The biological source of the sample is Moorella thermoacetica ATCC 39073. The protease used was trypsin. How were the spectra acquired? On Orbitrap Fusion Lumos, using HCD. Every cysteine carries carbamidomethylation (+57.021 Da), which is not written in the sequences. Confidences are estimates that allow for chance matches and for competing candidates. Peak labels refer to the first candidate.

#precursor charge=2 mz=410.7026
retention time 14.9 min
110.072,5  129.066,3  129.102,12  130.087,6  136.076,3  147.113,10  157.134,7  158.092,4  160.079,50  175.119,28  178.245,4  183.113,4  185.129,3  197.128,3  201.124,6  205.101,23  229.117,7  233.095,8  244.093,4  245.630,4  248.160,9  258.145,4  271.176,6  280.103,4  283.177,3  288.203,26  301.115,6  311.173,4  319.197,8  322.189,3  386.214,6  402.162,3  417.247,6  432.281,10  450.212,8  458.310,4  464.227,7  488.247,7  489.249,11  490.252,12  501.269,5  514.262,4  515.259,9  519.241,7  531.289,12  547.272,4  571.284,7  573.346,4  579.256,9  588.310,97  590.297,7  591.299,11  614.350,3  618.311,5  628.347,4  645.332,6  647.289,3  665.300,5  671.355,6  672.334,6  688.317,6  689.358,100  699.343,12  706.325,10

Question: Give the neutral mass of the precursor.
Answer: From (m/z − 1.00728) × 2 we get 819.391 Da.

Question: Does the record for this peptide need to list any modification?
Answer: No, none to report.

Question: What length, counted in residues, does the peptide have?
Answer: Length: 7 residues.

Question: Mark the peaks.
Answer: {"175.119": "y1 +R", "288.203": "y2 +L", "417.247": "y3 +E", "531.289": "y4 +N", "588.310": "y5 +G", "689.358": "y6 +T", "233.095": "b2 +MT", "158.092": "y1-NH3", "271.176": "y2-NH3", "514.262": "y4-NH3", "571.284": "y5-NH3", "672.334": "y6-NH3", "205.101": "a2", "244.093": "int(NE)", "301.115": "int(GNE)", "402.162": "int(TGNE)"}

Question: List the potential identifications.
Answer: MTGNELR (0.99)